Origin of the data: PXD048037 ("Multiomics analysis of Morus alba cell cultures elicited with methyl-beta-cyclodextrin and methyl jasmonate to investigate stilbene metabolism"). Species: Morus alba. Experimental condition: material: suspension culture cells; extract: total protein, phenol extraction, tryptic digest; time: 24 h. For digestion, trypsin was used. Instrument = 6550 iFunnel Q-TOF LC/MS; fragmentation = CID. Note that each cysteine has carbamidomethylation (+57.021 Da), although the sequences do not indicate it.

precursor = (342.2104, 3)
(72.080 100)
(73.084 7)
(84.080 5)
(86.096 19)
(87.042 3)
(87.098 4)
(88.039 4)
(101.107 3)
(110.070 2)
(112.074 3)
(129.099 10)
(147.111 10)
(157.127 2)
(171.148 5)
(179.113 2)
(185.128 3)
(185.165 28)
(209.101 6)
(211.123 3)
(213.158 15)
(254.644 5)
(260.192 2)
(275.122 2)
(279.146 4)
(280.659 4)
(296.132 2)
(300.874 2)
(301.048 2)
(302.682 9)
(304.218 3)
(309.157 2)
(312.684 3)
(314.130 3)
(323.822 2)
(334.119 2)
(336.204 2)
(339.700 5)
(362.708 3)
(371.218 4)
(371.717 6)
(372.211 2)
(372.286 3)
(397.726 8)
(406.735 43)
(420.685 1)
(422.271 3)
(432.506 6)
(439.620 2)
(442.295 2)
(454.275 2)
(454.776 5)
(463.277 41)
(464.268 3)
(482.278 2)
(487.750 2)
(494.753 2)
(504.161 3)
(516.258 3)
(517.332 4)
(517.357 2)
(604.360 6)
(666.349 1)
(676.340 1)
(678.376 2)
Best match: VLAHSGLSLK (almost certain, 99%)
Chemical formula: C46H81N13O13 | Calculated monoisotopic mass: 1023.6077 Da | Error: +1.6 ppm | Explained intensity: 79% | Bond coverage: 8 of 9 | Order not shown by the fragments: G6-L7
Annotated peaks: 72.080 imm. V, 406.735 y(8)++, 463.277 y(9)++, 185.165 a(2)+, 86.096 imm. L/I, 213.158 b(2)+, 129.099 y(1)-H2O+, 147.111 y(1)+, 302.682 y(6)++, 397.726 y(8)-H2O++, 73.084 imm. V isotope, 209.101 AH internal, 604.360 y(6)+, 84.080 imm. K-NH3, 254.644 b(5)++, 339.700 b(7)++, 87.098 imm. L/I isotope, 371.218 y(7)++, 517.332 y(5)+, 362.708 y(7)-NH3++, 101.107 imm. K, 185.128 LA internal, 110.070 imm. H, 336.204 precursor-H2O+++, 260.192 y(2)+, 454.275 y(9)-H2O++, 442.295 y(4)-H2O+, 678.376 b(7)+, 296.132 AHS internal